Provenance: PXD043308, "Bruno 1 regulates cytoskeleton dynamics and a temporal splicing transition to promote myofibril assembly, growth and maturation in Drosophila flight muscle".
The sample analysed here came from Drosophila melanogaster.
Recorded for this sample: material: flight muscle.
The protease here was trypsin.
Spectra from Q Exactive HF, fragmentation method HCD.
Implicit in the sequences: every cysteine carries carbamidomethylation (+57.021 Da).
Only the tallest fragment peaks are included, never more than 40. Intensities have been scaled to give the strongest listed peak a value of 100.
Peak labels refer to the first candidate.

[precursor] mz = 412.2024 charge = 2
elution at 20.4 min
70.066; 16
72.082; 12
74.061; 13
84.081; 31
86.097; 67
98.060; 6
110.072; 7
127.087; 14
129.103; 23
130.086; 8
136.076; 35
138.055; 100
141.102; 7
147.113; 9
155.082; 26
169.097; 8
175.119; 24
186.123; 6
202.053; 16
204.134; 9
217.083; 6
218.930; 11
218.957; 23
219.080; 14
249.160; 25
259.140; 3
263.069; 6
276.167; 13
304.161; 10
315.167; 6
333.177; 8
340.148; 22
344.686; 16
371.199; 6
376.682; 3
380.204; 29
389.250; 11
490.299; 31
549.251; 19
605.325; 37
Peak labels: 86.097 is immonium L/I; 605.325 is y5; 490.299 is y4; 380.204 is p-CH4SO^2+; 155.082 is b2-CH4SO; 175.119 is y1; 344.686 is y6-CH4SO^2+; 219.080 is b2; 74.061 is immonium T; 276.167 is y2; 389.250 is y3; 259.140 is y2-NH3; 376.682 is y6^2+
Ranking: {"AM[Oxidation]DTLTR": 0.99}
PTMs: oxidation on M2; Elemental formula: C32H58N10O13S; Theoretical neutral mass: 822.3906 Da; Precursor error: -0.4 ppm; Intensity explained: 39%; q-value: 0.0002; Protein's organism: Drosophila melanogaster; Observed mass: 822.390 Da